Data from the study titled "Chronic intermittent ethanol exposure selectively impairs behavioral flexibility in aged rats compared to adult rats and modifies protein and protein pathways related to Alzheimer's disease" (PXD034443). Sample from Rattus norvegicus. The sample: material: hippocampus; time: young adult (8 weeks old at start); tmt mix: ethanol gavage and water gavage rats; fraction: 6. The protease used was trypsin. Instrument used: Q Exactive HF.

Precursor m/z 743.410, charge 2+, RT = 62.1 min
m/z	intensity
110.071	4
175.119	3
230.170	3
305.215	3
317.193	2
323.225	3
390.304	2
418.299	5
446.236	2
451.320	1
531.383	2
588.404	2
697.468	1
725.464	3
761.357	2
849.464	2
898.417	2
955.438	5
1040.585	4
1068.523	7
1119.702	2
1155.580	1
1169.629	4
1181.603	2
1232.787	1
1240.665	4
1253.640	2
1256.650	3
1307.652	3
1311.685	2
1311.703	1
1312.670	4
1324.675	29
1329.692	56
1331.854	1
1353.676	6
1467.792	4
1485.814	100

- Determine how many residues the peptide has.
  10 residues.

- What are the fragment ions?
  1485.814 -> precursor; 1068.523 -> y9; 955.438 -> y8; 418.299 -> b1; 110.071 -> immonium H; 1169.629 -> b7; 1240.665 -> b8; 1040.585 -> b6; 175.119 -> y1; 725.464 -> b4; 305.215 -> tag ion; 531.383 -> b2; 317.193 -> y3; 446.236 -> y4; 761.357 -> y6; 898.417 -> y7; 390.304 -> a1; 588.404 -> b3; 697.468 -> a4; 1311.703 -> b9

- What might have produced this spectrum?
  [TMTpro]-LLGHWEEAAR
Conf.: 0.99

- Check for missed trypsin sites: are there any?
  Missed sites: 0.

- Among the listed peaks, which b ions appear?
  b1, b2, b3, b4, b6, b7, b8 and b9.

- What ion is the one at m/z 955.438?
  What appears at m/z 955.438 is y8, namely the last 8 residues (GHWEEAAR), charge 1+.

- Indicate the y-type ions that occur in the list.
  y1, y3, y4, y6, y7, y8 and y9.